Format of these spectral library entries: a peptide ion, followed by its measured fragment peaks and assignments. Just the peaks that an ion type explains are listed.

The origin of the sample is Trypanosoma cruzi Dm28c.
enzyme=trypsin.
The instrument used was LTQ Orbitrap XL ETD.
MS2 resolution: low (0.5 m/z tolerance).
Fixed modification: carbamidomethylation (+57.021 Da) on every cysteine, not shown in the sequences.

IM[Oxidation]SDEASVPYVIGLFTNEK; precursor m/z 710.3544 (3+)
261.15;150 b(2)
390.32;265 y(3)
491.26;258 y(4)
492.34;100 y(4) M+1
555.38;188 b(10)++
592.36;116 y(10)++ or b(5)
605.10;377 b(11)++
638.39;517 y(5)
639.35;282 y(5) M+1
641.07;999 y(11)++
661.17;339 b(12)++
746.51;132 b(14)++
751.52;181 y(6)
808.38;863 y(7)
809.47;275 y(7) M+1
831.46;471 b(8)-H2O
832.47;213 b(8)-H2O M+1
849.40;721 b(8)
850.39;373 b(8) M+1
870.70;400 b(16)++
921.53;284 y(8)
922.67;150 y(8) M+1
Confidence: very high, 99%

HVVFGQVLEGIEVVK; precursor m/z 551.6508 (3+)
334.59;99 b(6)++
345.32;78 y(3)
384.29;468 b(7)++
440.64;434 b(8)++
443.84;435 y(8)++
474.33;132 y(4)
493.40;83 y(9)++
505.34;625 b(9)++
522.25;50 b(5)-H2O
587.29;159 y(5)
588.31;38 y(5) M+1
590.51;118 b(11)++
644.37;999 y(6)
645.35;171 y(6) M+1
654.84;89 b(12)++
668.31;522 b(6)
669.42;160 b(6) M+1
704.30;93 b(13)++
754.10;434 b(14)++
767.36;899 b(7)
768.40;250 b(7) M+1
773.43;695 y(7)
774.52;204 y(7) M+1
880.49;122 b(8)
881.47;60 b(8) M+1
886.52;226 y(8)
887.45;109 y(8) M+1
Confidence: very high, 99%

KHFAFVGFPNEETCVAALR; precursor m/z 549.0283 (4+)
175.08;70 y(1)
288.23;81 y(2)
359.20;358 y(3)
360.22;71 y(3) M+1
365.88;188 b(6)++
394.43;68 b(7)++
430.32;999 y(4)
431.37;237 y(4) M+1
467.82;690 b(8)++
484.29;102 b(4)
502.49;568 b(13)+++
612.49;377 b(16)+++
630.55;146 y(11)++
637.77;547 b(11)++
689.39;316 y(6)
690.51;71 y(6) M+1
702.51;514 b(12)++
730.48;108 b(6)
753.08;295 b(13)++
787.60;384 b(7)
790.42;118 y(7)
833.07;791 b(14)++
953.65;66 b(17)++
Confidence: very high, 99%

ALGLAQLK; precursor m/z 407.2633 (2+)
157.08;162 a(2)
185.04;169 b(2)
242.11;38 b(3)
327.22;83 a(4)
355.22;72 b(4)
370.18;28 y(3)-H2O
459.33;252 y(4)
460.34;22 y(4) M+1
572.35;46 y(5)
629.41;999 y(6)
630.39;123 y(6) M+1
667.42;20 b(7)
Confidence: very high, 99%

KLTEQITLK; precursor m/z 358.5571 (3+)
147.10;202 y(1)
242.12;277 b(2) or y(2)-H2O
260.17;562 y(2)
361.20;463 y(3)
407.90;230 b(7)++ or y(7)-H2O++
472.29;427 b(4)
474.29;999 y(4)
475.24;181 y(4) M+1
600.26;651 b(5)
601.34;110 b(5) M+1
602.31;160 y(5)
Confidence: very high, 99%